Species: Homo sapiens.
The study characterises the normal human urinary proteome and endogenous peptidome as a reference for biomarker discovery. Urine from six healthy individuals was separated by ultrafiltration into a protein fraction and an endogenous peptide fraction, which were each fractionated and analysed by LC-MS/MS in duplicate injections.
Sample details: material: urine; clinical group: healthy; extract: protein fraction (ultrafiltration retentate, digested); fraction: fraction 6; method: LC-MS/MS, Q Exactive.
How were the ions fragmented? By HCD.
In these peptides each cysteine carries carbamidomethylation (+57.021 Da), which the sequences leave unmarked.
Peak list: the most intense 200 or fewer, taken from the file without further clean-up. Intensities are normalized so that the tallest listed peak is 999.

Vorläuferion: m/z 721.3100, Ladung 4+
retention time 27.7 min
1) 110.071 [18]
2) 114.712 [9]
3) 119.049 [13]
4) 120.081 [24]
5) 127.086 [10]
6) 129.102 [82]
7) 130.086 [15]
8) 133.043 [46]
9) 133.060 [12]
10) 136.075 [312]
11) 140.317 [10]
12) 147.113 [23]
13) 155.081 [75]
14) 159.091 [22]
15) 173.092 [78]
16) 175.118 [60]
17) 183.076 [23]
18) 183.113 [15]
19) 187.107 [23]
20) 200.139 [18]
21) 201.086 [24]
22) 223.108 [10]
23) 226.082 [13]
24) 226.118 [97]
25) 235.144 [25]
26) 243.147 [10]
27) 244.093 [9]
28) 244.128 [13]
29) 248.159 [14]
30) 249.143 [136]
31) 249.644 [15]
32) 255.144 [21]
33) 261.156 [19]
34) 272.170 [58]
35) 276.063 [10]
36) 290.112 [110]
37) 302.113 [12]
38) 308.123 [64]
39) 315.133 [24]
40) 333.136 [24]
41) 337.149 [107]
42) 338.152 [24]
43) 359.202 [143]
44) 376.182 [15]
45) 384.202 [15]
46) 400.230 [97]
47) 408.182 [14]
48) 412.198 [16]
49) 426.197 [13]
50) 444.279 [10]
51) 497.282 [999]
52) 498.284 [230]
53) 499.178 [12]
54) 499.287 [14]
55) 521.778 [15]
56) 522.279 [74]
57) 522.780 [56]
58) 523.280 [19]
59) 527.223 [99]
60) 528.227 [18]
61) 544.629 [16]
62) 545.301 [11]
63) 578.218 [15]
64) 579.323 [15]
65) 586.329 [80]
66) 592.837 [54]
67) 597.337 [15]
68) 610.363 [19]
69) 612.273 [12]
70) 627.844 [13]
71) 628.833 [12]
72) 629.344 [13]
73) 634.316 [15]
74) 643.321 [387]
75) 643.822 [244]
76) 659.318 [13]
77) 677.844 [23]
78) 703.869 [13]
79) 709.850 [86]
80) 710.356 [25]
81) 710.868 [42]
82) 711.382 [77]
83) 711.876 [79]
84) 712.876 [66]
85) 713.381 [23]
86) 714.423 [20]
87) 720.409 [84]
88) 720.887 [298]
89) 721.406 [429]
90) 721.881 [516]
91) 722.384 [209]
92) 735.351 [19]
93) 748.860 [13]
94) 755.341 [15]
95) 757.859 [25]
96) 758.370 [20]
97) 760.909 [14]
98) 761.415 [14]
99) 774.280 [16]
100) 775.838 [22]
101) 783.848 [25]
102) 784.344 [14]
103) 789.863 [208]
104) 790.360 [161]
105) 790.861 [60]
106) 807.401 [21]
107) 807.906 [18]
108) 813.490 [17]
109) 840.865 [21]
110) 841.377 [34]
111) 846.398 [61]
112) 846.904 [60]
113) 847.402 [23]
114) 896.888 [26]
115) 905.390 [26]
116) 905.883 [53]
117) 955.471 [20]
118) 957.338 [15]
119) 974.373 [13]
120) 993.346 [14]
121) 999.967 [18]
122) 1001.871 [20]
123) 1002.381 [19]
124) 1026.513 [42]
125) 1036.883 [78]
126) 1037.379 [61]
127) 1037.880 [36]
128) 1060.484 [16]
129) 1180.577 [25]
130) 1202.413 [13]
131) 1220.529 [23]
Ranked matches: {"EAPGAWDCSVENGGCEHACNAIPGAPR": "99%"}
Modified residues: only the fixed ones | Elemental formula: C117H176N38O42S3 | Monoisotopic mass: 2881.1966 Da | Error: +4.9 ppm | Matched intensity: 31% | Source protein: Thrombomodulin (THBD, P07204) | Residues: 238-264 | Species: Homo sapiens | Measured neutral mass: 2881.211 Da | Order not shown by the fragments: E1-A2, P3-A5, D7-S9, G14-H17, C19-A21, G24-A25
Peak annotations: 110.071 is H immonium, 133.043 is C(cam) immonium, 159.091 is W immonium, 173.092 is a2+, 175.118 is y1+, 183.076 is b2-H2O+, 201.086 is b2+, 226.118 is APG internal, 249.143 is y5++, 249.644 is y5++ 13C, 255.144 is y2-NH3+, 272.170 is y2+, 337.149 is b4-H2O+, 338.152 is b4-H2O+ 13C, 400.230 is y4+, 408.182 is b5-H2O+, 412.198 is PGAW internal, 426.197 is b5+, 497.282 is y5+, 498.284 is y5+ 13C, 499.287 is y5+ 13C2, 527.223 is PGAWD internal, 528.227 is PGAWD internal 13C, 610.363 is y6+, 612.273 is b6+, 755.341 is y14++, 783.848 is y15++, 784.344 is y15++ 13C, 840.865 is y16++, 896.888 is y17-NH3++, 905.390 is y17++, 955.471 is y9+, 974.373 is b9+, 1026.513 is y10+